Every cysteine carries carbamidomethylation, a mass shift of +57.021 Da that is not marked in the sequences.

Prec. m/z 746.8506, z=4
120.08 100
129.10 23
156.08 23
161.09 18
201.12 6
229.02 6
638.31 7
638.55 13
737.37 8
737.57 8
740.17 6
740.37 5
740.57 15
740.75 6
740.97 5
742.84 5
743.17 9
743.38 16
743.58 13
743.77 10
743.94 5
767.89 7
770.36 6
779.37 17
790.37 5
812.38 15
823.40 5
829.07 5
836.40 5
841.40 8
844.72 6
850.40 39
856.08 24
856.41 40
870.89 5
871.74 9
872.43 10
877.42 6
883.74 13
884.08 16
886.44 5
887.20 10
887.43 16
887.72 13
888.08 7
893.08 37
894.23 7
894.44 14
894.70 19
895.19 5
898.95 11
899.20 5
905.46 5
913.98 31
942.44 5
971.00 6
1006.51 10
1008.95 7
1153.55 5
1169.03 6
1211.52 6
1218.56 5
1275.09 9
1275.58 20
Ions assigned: y2 161.09, b2^2 129.10, b9 1153.55, b13^2 790.37, b19^3 779.37, b20^3 812.38, b21^2 1275.09, b21^3 850.40, b22^3 893.08, immonium F 120.08, b21^2 isotope 1275.58
Candidate sequences:
* KKFEEFQTDM[Oxidation]AAHEERVNEVNQFAA (prob. 90%)
PTMs: oxidation on M10; Monoisotopic mass: 2983.3770 Da; Precursor error: -1.3 ppm; Protein match: Spectrin alpha chain, non-erythrocytic 1 (SPTAN1, Q13813); Position in protein: 189-213; Protein's organism: Homo sapiens

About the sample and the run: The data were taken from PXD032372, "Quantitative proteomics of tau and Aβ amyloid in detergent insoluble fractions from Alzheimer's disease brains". Source species: Homo sapiens. Sample details: material: frontal cortex; clinical group: Alzheimer's disease. The protein sample was treated with Lys-N for digestion. The instrument was Orbitrap Eclipse, and the fragmentation method was HCD.